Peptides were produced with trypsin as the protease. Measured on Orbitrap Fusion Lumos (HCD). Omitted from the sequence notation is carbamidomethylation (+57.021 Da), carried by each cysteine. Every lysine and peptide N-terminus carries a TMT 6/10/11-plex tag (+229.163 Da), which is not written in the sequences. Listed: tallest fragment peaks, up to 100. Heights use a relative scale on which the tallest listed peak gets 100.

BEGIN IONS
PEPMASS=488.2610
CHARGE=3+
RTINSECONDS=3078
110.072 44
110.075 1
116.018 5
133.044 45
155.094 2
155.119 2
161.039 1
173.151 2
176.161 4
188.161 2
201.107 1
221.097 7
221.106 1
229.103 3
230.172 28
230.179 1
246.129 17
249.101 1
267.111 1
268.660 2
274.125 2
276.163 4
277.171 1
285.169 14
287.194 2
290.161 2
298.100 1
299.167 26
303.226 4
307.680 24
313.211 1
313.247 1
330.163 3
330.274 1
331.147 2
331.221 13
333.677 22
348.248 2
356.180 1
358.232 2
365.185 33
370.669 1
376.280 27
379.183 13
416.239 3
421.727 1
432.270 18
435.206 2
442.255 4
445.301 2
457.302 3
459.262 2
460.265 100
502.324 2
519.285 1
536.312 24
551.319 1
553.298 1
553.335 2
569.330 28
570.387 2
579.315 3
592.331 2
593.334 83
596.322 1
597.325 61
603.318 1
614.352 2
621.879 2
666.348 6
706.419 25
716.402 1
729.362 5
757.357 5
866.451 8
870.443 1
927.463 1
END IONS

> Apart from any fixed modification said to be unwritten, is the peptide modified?
No reportable modification.

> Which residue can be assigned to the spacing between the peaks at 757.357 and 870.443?
The gap is 113.086, which matches leucine or isoleucine (L/I), residue mass 113.084.

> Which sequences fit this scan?
TEHCLGCK
Confidence in the match: high, 99%
Other candidates: -

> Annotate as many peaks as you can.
{"b2": 460.265, "y3": 593.334, "b3": 597.325, "immonium C(cam)": 133.044, "immonium H": 110.072, "cleaved tag": 230.172, "a3": 569.330, "y1": 376.280, "b3++": 299.167, "y4": 706.419, "y2": 536.312, "a2": 432.270, "internal CL-CO": 246.129, "b1": 331.221, "b4++": 379.183, "y5": 866.451, "a4": 729.362, "b4": 757.357, "b2-H2O": 442.255, "a1": 303.226, "b3-H2O": 579.315, "internal CLG": 331.147, "internal CL": 274.125, "b3-H2O++": 290.161, "y2++": 268.660, "internal EH": 267.111, "y2-NH3": 519.285, "internal HC": 298.100, "b6": 927.463, "internal EH-H2O": 249.101, "b5": 870.443}

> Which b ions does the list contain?
b1, b2, b3, b4, b5 and b6.

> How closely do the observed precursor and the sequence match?
The m/z calculates to 488.2564, so the error is +9.4 ppm.

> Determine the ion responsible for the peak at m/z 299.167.
At m/z 299.167: b3++, corresponding to the first 3 residues (TEH), charge 2+.

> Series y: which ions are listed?
y1, y2, y3, y4 and y5.